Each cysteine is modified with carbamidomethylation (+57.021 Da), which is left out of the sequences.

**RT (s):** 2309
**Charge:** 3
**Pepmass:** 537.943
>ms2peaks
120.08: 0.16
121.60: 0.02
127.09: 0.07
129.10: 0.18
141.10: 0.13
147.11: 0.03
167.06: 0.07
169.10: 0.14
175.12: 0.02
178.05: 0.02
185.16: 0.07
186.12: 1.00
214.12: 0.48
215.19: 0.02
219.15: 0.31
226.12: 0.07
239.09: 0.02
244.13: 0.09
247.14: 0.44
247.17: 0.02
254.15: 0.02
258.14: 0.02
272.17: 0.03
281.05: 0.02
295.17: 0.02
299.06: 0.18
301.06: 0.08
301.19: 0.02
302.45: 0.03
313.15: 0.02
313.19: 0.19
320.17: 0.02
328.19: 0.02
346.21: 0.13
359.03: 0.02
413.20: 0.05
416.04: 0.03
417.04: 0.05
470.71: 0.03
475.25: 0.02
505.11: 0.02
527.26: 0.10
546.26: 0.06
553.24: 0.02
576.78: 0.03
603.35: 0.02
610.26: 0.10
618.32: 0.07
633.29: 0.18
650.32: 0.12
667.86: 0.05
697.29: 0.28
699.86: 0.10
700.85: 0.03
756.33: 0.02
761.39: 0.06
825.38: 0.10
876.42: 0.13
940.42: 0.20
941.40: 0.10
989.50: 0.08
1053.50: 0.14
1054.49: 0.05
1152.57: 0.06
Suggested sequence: NVVFVIDKSGSM[Oxidation]SGR (confidence 99%)
Chemical formula: C68H114N20O23S
Explained intensity: 73%
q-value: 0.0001
From protein: Inter-alpha-trypsin inhibitor heavy chain H4 (ITIH4, Q14624)
Location: 274-288
Protein's organism: Homo sapiens
Neutral mass: 1610.807 Da
Order taken from the database: N1-V2, S11-G14
Peaks accounted for: 120.08 immonium F | 175.12 y1 | 186.12 a2 | 214.12 b2 | 219.15 VF-CO internal | 244.13 DK internal | 247.14 VF internal | 295.17 b3-H2O | 313.19 b3 | 328.19 VID internal | 346.21 VVF internal | 413.20 y8(2+) | 470.71 y9(2+) | 475.25 FVID internal | 527.26 y10(2+) | 546.26 y6-CH4SO | 553.24 y5 | 576.78 y11(2+) | 610.26 y6 | 618.32 y12-CH4SO(2+) | 633.29 y7-CH4SO | 650.32 y12(2+) | 667.86 y13-CH4SO(2+) | 697.29 y7 | 699.86 y13(2+) | 761.39 y8-CH4SO | 825.38 y8 | 940.42 y9 | 989.50 y10-CH4SO | 1053.50 y10 | 1152.57 y11

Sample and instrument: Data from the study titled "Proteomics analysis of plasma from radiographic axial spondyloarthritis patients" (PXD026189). Sample from Homo sapiens. Recorded for this sample: material: depleted plasma; treatment: adalimumab; clinical group: axial spondyloarthritis, responder. Enzyme: trypsin. The mass spectrometer was Q Exactive HF.